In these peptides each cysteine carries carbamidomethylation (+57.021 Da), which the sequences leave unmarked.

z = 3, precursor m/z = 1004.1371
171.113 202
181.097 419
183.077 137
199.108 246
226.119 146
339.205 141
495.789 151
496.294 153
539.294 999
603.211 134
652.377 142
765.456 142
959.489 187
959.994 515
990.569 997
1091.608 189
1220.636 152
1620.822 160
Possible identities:
* EAGTDM[Oxidation]QESQPTVGLDDETPQLLGPTHK, 90%
Mass error: +0.7 ppm
Explained intensity: 84%
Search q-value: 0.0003
Neutral mass: 3009.389 Da
Peak annotations:
171.11 internal GL
181.10 internal PT-H2O
183.08 b2-H2O
199.11 internal PT
226.12 internal QP
495.79 y9^2
496.29 y9^2 13C
539.29 y5
603.21 b6-H2O
652.38 y6
765.46 y7
959.49 y18^2
990.57 y9
1091.61 y10
1620.82 y15

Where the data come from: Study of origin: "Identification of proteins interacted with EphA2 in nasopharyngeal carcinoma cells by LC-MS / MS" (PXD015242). In terms of species, the sample is from Homo sapiens. The digest was prepared with trypsin. Instrument: Q Exactive; fragmentation: HCD.